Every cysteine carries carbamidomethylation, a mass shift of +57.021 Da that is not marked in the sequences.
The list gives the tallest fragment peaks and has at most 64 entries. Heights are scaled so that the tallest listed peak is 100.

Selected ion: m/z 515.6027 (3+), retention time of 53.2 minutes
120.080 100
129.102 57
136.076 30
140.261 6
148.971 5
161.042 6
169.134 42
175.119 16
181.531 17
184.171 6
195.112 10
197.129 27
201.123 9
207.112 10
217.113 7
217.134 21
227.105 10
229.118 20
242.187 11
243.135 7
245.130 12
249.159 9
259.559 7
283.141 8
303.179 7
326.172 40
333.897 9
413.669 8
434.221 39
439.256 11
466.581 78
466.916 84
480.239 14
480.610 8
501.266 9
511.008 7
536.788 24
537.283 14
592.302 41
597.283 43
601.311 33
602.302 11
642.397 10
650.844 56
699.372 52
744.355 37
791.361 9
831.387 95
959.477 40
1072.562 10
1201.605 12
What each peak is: 120.080 immonium F, 136.076 immonium Y, 169.134 internal PV-CO, 175.119 y1, 197.129 internal PV, 201.123 internal VE-CO, 217.134 a2, 229.118 internal VE, 242.187 internal IK, 243.135 internal EI, 245.130 b2, 303.179 y2, 326.172 internal PVE, 434.221 y3, 439.256 internal PVEI, 466.581 y11+++, 466.916 y11+++ 13C, 480.239 y7++, 536.788 y8++, 592.302 y9-H2O++, 597.283 y4, 601.311 y9++, 650.844 y10++, 699.372 y11++, 744.355 y5, 831.387 y6, 959.477 y7, 1072.562 y8, 1201.605 y9
What it could be:
- FPVEIKSFYMQR [very high]
Formula: C73H109N17O18S
Error: +0.4 ppm
Explained intensity: 81%
Bond coverage: 11 of 11
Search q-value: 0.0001
Protein: Asparagine--tRNA ligase, cytoplasmic (NARS1, O43776)
Residues: 440-451
Protein's organism: Homo sapiens
Measured neutral mass: 1543.786 Da
Order not shown by the fragments: none

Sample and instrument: The biological material was derived from Homo sapiens. Digest: trypsin. Tandem mass spectra were obtained on Orbitrap Eclipse by means of HCD fragmentation.